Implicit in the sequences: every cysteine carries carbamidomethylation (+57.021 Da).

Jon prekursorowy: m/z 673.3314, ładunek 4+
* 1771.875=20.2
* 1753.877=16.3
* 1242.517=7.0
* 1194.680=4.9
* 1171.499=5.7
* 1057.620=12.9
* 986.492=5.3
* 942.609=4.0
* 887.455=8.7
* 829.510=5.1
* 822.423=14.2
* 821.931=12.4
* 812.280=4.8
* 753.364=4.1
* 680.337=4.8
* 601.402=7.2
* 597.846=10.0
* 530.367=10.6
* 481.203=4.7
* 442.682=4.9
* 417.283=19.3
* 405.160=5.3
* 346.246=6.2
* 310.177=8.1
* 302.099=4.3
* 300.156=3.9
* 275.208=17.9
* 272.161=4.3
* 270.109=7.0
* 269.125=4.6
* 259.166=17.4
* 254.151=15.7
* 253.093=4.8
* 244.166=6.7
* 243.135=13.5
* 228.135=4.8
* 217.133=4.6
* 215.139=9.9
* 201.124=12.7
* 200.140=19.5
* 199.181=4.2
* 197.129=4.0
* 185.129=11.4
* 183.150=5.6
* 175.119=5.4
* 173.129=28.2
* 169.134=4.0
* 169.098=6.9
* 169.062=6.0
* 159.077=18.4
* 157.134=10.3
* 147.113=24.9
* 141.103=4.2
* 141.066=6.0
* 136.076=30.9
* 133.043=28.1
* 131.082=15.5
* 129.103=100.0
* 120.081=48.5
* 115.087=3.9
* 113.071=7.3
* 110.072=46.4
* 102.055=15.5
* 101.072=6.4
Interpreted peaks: y1 (147.113), y2 (275.208), y3 (346.246), y4 (417.283), y5 (530.367), y6 (601.402), y8 (829.510), y9 (942.609), y10 (1057.620), y11 (1194.680), y11^2 (597.846), y15^2 (821.931), y16 (1771.875), y18^2 (986.492), b2 (159.077), b3 (272.161), y1-H2O (129.103), y16-H2O (1753.877), b2-H2O (141.066), b3-H2O (254.151), a2 (131.082), a3 (244.166), internal IA-CO (157.134), internal SI-CO (173.129), internal IA (185.129), internal AK (200.140), internal SI (201.124), internal IE-CO (215.139), internal IE (243.135), internal HD (253.093), internal IEG (300.156), internal EGD (302.099), internal HDID (481.203), E immonium (102.055), H immonium (110.072), F immonium (120.081), C(cam) immonium (133.043)
Hits:
- ASIEGTCSIEGDEFHDIDIAIAAKK [very high]
Molecular formula: C115H184N30O42S
Precursor error: +2.2 ppm
Explained intensity: 76%
Backbone bonds with an ion: 15 of 24
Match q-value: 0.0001
Protein match: Glutaconate CoA-transferase subunit A (HMPREF9195_01431, A0AA87NU66)
Position in protein: 184-208
Residues the ladder does not order: A1-S2, E4-C7, S8-I9, G11-F14, D18-I19

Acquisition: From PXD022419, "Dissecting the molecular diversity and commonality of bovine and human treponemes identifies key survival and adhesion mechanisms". Recorded for this sample: organism: Treponema sp. T19; material: cell pellet. Peptides were produced with trypsin as the protease. Mass spectrometer used: Q Exactive.